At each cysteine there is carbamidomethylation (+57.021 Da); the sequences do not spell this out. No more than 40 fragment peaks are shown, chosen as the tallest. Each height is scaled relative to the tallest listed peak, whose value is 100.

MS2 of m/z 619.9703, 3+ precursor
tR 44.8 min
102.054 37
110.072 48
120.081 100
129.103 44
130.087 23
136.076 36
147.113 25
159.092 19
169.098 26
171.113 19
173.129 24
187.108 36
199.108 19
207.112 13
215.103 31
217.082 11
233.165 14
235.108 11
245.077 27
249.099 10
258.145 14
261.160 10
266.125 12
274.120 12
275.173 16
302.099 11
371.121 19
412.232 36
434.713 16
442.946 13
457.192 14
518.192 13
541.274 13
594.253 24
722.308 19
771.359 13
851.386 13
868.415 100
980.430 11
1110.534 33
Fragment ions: 147.113 -> y1; 275.173 -> y2; 412.232 -> y3; 541.274 -> y4; 771.359 -> y6; 868.415 -> y7; 434.713 -> y7 2+; 1110.534 -> y9; 215.103 -> b2; 129.103 -> y1-H2O; 130.087 -> y1-NH3; 258.145 -> y2-NH3; 851.386 -> y7-NH3; 980.430 -> y8-NH3; 187.108 -> a2; 171.113 -> internal PT-CO; 199.108 -> internal PT; 207.112 -> internal SF-CO; 217.082 -> internal DE-CO; 233.165 -> internal FI-CO; 235.108 -> internal SF; 245.077 -> internal DE; 261.160 -> internal FI; 266.125 -> internal HQ; 302.099 -> internal DEG; 457.192 -> internal EPTE; 594.253 -> internal PTEEH; 722.308 -> internal PTEEHQ; 102.054 -> immonium E; 110.072 -> immonium H; 120.081 -> immonium F
Candidate: VDEGSFILEPTEEHQK
Probability correct: 99%
Monoisotopic mass: 1856.8792 Da | Mass error: +5.3 ppm | Share of listed intensity explained: 83% | Bonds covered: 8 of 15 | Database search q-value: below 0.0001 | Source protein: Putative sugar transporter subunit: ATP-binding component of ABC superfamily transporter (ycjV, A0A0B7H0P6) | Protein positions: 256-271 | Neutral mass: 1856.889 Da

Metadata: Sample conditions: material: cell pellet. Digested with trypsin. Instrument = Q Exactive.